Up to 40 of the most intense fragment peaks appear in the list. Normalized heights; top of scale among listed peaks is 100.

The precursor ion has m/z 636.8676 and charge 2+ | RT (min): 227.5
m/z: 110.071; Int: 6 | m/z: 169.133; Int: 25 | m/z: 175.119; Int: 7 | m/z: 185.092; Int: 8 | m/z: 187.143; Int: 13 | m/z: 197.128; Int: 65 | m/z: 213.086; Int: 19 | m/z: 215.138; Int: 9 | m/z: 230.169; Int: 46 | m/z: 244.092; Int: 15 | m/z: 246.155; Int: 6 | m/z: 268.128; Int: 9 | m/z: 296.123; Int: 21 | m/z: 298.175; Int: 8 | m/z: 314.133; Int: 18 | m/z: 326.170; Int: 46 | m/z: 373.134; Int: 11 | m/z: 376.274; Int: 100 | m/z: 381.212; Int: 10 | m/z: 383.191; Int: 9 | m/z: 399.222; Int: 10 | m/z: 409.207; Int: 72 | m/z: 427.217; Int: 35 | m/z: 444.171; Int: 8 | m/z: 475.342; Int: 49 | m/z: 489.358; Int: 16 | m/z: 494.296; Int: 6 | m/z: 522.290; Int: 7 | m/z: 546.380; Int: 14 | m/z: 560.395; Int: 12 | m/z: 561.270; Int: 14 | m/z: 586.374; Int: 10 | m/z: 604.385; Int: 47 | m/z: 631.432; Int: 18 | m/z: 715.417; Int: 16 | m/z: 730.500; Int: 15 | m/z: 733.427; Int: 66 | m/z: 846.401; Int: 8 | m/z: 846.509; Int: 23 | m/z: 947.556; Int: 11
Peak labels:
m/z 376.274: y1
m/z 489.358: y2
m/z 560.395: y3
m/z 631.432: y4
m/z 730.500: y5
m/z 244.092: b2
m/z 373.134: b3
m/z 444.171: b4
m/z 399.222: int(EAVV)
m/z 230.169: tag ion
ID: NEEAVVAALK(tmt) (confidence 90%)
PTMs: a TMT 6/10/11-plex tag on K10; Elemental formula: C53[13C]4H98N13[15N]O18; Calculated monoisotopic mass: 1271.7288 Da; Precursor mass error: -6.4 ppm; Bonds covered: 8 of 9; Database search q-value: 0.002; Organism: Chlamydomonas reinhardtii; Observed mass: 1271.721 Da

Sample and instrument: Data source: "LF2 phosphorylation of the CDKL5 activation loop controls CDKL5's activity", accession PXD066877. Species sampled: Chlamydomonas reinhardtii. Recorded for this sample: method: TMT 6-plex, Q Exactive Plus. The proteins underwent trypsin digestion. Ions fragmented via HCD.